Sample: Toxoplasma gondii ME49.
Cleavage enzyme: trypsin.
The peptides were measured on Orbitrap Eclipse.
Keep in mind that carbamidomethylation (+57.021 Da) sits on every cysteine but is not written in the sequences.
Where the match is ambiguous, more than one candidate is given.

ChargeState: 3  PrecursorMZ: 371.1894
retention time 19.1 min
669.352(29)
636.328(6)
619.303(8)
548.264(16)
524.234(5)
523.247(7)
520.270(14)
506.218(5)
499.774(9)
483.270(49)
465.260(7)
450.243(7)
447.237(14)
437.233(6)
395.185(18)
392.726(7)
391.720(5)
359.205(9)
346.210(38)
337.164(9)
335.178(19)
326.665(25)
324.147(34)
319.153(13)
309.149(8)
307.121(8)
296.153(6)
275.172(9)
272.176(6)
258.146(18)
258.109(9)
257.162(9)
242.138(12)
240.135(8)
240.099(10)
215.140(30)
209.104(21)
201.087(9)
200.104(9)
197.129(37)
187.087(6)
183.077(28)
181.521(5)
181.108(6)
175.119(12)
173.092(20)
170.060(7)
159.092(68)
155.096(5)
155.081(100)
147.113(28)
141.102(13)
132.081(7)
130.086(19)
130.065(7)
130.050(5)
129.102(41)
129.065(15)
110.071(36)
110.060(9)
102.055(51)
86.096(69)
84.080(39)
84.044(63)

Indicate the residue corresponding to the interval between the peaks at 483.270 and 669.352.
The distance between the peaks is 186.082, which fits the residue mass of tryptophan (W), 186.079.

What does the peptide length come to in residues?
9 residues long.

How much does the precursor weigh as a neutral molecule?
Evaluating 3 × (m/z − 1.00728) gives 1110.546 Da.

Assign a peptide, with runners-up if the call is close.
1. EAEIWHAQK [very strong]

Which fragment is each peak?
y1: 147.113
y2: 275.172
y3: 346.210
y4: 483.270
y4²⁺: 242.138
y5: 669.352
y5²⁺: 335.178
y6²⁺: 391.720
b2: 201.087
y1-H2O: 129.102
y1-NH3: 130.086
y2-H2O: 257.162
y2-NH3: 258.146
y4-H2O: 465.260
y5-NH3²⁺: 326.665
y7-H2O²⁺: 447.237
b2-H2O: 183.077
a1: 102.055
a2: 173.092
int HA-CO: 181.108
int AQ: 200.104
int HA: 209.104
int WH-CO: 296.153
int WH: 324.147
int HAQ: 337.164
int WHA: 395.185
int IWH: 437.233
int WHAQ: 523.247
immonium E-H2O: 84.044
immonium K-NH3: 84.080
immonium L/I: 86.096
immonium H: 110.071
immonium W: 159.092

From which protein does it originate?
Uncharacterized protein (TGME49_217680, S8EUV4), residues 829 to 837.

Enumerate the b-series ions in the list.
b2.

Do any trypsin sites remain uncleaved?
None present.